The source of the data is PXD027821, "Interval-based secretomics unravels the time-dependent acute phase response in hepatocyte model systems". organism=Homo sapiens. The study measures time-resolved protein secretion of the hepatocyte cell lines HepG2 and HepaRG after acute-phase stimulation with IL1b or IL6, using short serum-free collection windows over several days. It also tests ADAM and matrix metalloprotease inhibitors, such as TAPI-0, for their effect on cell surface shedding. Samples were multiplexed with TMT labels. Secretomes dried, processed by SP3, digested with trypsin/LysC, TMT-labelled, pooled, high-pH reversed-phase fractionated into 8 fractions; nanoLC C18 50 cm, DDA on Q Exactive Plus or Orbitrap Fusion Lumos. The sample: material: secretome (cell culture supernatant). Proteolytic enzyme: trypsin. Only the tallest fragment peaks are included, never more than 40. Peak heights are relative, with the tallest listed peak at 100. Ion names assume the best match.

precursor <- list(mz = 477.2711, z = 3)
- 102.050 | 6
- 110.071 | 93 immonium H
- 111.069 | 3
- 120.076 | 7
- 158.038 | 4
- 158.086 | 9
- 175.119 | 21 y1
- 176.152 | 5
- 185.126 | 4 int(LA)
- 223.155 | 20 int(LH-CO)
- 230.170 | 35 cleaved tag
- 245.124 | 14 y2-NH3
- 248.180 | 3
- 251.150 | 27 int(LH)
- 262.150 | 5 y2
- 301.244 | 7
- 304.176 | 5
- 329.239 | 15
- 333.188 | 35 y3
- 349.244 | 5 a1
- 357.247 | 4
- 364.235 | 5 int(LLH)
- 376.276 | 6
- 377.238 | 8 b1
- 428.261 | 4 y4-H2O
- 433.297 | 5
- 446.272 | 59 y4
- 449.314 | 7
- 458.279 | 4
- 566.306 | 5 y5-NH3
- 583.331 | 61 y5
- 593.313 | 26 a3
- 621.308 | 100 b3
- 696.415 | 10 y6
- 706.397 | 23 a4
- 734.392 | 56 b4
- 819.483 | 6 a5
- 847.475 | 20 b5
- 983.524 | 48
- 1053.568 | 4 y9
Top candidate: [TMT6plex]-FDELLHLASR
Posterior probability: 0.99
Modified residues: a TMT 6/10/11-plex tag on the N-terminus; Chemical formula: C62[13C]4H105N16[15N]O18; Monoisotopic mass: 1428.7928 Da; Explained intensity: 82%; Cleavages seen: 8 of 9; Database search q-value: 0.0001; Taxon: Homo sapiens